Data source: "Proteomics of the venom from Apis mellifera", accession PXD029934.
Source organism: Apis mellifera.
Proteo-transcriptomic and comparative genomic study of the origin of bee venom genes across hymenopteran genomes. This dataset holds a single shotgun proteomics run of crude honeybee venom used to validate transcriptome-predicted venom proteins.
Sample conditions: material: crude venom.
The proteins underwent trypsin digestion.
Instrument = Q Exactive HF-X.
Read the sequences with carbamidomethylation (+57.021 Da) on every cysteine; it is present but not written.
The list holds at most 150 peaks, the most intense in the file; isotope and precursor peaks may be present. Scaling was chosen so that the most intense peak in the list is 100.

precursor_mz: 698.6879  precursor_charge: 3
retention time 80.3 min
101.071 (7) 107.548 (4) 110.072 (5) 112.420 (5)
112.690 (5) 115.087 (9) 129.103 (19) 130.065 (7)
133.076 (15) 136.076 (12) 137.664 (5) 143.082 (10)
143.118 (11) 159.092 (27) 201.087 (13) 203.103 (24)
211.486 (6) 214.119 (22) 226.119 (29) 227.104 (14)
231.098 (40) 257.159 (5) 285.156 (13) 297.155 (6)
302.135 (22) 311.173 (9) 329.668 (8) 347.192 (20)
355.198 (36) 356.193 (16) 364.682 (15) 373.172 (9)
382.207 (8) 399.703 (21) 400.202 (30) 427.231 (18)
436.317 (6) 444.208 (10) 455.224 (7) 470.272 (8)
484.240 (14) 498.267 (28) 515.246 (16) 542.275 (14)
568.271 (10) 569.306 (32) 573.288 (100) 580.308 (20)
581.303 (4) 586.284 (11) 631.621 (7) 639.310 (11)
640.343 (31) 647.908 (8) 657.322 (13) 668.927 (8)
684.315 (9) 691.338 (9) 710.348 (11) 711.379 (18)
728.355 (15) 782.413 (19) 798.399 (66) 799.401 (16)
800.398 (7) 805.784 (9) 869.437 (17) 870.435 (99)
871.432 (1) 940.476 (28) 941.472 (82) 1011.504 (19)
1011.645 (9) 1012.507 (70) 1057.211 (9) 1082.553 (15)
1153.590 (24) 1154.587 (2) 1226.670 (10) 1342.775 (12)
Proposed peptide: TEAAAAAAAAAAAAAAAPQPEKEA
Certainty: 0.99
PTMs: none
Chemical formula: C88H144N26O33
Precursor error: +1.4 ppm
Organism: Apis mellifera
Precursor neutral mass: 2093.042 Da
Labelled peaks:
573.288 → y5
870.435 → b11
941.472 → b12
1012.507 → b13
798.399 → y7
231.098 → b2
355.198 → int PEK
226.119 → int PQ
940.476 → y9
1153.590 → y12
203.103 → a2
214.119 → int AAA
302.135 → b3
399.703 → y7(2+)
580.308 → int PQPEK
347.192 → y3
1011.504 → y10
869.437 → y8
515.246 → b6
799.401 → y7+i
728.355 → b9
1082.553 → y11
484.240 → int PEKE
227.104 → int PE
201.087 → y2-18
285.156 → int AAAA
657.322 → b8
586.284 → b7
710.348 → b9-18
639.310 → b8-18
444.208 → b5
568.271 → b7-18
143.082 → int AA
311.173 → int AAAP
115.087 → int AA-28
373.172 → b4
684.315 → y6-17
800.398 → y7+2i
101.071 → Q immonium
297.155 → int APQ
1154.587 → y12+i
871.432 → b11+i